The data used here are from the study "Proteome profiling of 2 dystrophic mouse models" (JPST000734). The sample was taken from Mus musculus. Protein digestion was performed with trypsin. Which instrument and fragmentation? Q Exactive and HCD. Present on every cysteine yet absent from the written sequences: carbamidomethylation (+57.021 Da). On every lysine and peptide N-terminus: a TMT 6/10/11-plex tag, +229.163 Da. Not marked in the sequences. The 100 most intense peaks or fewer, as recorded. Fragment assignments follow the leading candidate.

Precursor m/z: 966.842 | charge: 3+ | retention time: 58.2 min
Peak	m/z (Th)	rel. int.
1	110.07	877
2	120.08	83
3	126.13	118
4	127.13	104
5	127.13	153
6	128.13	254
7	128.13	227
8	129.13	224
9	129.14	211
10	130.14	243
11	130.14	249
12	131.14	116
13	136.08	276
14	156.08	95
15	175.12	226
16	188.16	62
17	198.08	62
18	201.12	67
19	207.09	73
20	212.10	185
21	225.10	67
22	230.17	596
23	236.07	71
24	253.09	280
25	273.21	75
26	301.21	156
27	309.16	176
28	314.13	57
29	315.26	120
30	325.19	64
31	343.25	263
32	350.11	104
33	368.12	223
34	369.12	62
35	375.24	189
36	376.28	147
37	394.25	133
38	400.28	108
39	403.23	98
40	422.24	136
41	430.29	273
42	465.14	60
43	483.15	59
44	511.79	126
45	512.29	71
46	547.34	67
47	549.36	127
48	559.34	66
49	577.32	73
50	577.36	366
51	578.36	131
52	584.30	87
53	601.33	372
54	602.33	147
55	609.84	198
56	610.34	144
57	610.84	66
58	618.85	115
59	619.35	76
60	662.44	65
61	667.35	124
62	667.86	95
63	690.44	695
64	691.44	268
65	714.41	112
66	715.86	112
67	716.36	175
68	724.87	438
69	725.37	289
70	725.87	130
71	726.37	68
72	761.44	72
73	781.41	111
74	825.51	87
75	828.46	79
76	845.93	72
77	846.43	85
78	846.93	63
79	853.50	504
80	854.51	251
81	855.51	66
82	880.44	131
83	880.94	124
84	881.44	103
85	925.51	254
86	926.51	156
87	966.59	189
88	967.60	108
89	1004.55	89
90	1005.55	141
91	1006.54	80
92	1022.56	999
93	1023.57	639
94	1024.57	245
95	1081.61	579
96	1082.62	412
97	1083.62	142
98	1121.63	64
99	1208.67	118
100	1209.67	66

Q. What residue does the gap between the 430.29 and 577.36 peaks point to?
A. The residue mass of phenylalanine (F) is 147.07, which matches the gap of 147.07.

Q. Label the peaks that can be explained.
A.
175.12 y1
375.24 y3
601.33 y5
714.41 y6
828.46 y7
925.51 y8
1022.56 y9
511.79 y9++
1121.63 y10
1208.67 y11
343.25 b1
430.29 b2
577.36 b3
690.44 b4
853.50 b5
1081.61 b7
609.84 b8++
667.35 b9++
724.87 b10++
781.41 b11++
845.93 b12++
584.30 y5-NH3
1004.55 y9-H2O
559.34 b3-H2O
715.86 b10-H2O++
880.44 b13-H2O++
315.26 a1
549.36 a3
662.44 a4
825.51 a5
201.12 int(SL)
212.10 int(PN)
225.10 int(DH-CO)
253.09 int(DH)
309.16 int(PPN)
314.13 int(PES)
325.19 int(PNL)
368.12 int(DHN[Deamidated])
422.24 int(PPNL)
483.15 int(DHN[Deamidated]D)
110.07 immonium H
120.08 immonium F
136.08 immonium Y
230.17 tag ion
126.13 reporter ion
127.13 reporter ion
127.13 reporter ion
128.13 reporter ion
128.13 reporter ion
129.13 reporter ion
129.14 reporter ion
130.14 reporter ion
130.14 reporter ion
131.14 reporter ion
369.12 int(DHN[Deamidated]) 13C
512.29 y9++ 13C
578.36 b3 13C
602.33 y5 13C
610.34 b8++ 13C
610.84 b8++ 13C2
667.86 b9++ 13C
691.44 b4 13C
716.36 b10-H2O++ 13C
725.37 b10++ 13C
725.87 b10++ 13C2
726.37 b10++ 13C3
846.43 b12++ 13C
846.93 b12++ 13C2
854.51 b5 13C
855.51 b5 13C2
880.94 b13-H2O++ 13C
881.44 b13-H2O++ 13C2
926.51 y8 13C
1023.57 y9 13C
1024.57 y9 13C2
1082.62 b7 13C
1083.62 b7 13C2
1209.67 y11 13C

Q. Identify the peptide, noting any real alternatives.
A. LSFLYLDHN[Deamidated]DLESVPPNLPESLR (very high)

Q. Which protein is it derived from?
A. Mimecan (Ogn, Q62000), residues 215 to 237.

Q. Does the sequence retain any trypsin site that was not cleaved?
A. There are none.

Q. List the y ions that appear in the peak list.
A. y1, y3, y5, y6, y7, y8, y9, y10 and y11.

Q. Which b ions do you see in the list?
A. b1, b2, b3, b4, b5, b7, b8, b9, b10, b11 and b12.